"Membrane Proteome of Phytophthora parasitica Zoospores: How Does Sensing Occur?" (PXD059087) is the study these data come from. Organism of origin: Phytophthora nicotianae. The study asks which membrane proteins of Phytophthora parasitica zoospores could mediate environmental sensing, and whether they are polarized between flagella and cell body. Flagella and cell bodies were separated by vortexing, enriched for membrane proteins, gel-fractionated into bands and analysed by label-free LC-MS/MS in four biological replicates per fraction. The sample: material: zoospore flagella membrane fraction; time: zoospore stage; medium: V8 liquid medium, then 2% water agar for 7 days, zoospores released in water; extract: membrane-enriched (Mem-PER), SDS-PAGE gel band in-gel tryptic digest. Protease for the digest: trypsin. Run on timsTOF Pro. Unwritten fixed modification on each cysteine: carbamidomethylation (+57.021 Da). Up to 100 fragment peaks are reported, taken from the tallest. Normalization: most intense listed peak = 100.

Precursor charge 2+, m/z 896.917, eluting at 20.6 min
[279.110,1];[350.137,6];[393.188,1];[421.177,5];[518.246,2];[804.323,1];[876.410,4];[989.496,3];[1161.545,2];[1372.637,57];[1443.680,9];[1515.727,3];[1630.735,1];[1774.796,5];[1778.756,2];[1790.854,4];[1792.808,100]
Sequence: YDAAPNGDLTQEDIDR
Posterior probability: 0.90
Explained intensity: 91%
Cleavages seen: 5 of 15
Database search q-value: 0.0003
Identified fragments:
350.137 → b3
421.177 → b4
804.323 → b8
876.410 → y7
989.496 → y8
1161.545 → y10
1372.637 → y12
1443.680 → y13
1792.808 → precursor